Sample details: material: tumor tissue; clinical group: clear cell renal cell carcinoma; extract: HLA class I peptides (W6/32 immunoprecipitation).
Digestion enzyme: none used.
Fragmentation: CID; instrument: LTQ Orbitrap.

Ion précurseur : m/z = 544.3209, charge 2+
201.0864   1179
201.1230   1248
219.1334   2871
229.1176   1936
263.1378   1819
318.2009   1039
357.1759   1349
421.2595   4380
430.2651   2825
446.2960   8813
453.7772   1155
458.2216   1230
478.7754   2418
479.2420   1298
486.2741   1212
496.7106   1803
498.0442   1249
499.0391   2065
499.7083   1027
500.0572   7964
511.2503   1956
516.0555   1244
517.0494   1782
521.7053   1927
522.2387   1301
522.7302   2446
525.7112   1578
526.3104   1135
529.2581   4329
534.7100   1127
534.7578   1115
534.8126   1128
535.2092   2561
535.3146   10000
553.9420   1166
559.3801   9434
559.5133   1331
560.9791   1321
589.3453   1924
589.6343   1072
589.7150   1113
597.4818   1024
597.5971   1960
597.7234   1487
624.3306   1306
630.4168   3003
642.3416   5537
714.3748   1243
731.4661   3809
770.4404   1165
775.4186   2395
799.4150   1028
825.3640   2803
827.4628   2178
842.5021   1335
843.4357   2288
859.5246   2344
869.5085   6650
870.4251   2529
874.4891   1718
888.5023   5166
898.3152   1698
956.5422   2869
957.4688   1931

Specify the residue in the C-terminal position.
That is leucine or isoleucine (L/I).

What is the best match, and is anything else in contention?
VEQTAIKVSL (prob. 99%)

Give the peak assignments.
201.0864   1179 none
201.1230   1248 a2
219.1334   2871 y2
229.1176   1936 b2
263.1378   1819 none
318.2009   1039 y3
357.1759   1349 b3
421.2595   4380 y8-H2O^2+
430.2651   2825 y8^2+
446.2960   8813 y4
453.7772   1155 none
458.2216   1230 b4
478.7754   2418 b9^2+
479.2420   1298 none
486.2741   1212 y9-NH3^2+
496.7106   1803 none
498.0442   1249 none
499.0391   2065 none
499.7083   1027 none
500.0572   7964 none
511.2503   1956 b5-H2O
516.0555   1244 none
517.0494   1782 none
521.7053   1927 none
522.2387   1301 none
522.7302   2446 none
525.7112   1578 none
526.3104   1135 none
529.2581   4329 b5
534.7100   1127 none
534.7578   1115 none
534.8126   1128 none
535.2092   2561 none
535.3146   10000 p-H2O^2+
553.9420   1166 none
559.3801   9434 y5
559.5133   1331 none
560.9791   1321 none
589.3453   1924 none
589.6343   1072 none
589.7150   1113 none
597.4818   1024 none
597.5971   1960 none
597.7234   1487 none
624.3306   1306 b6-H2O
630.4168   3003 y6
642.3416   5537 b6
714.3748   1243 none
731.4661   3809 y7
770.4404   1165 b7
775.4186   2395 none
799.4150   1028 none
825.3640   2803 none
827.4628   2178 none
842.5021   1335 y8-NH3
843.4357   2288 none
859.5246   2344 y8
869.5085   6650 b8
870.4251   2529 none
874.4891   1718 none
888.5023   5166 none
898.3152   1698 none
956.5422   2869 b9
957.4688   1931 none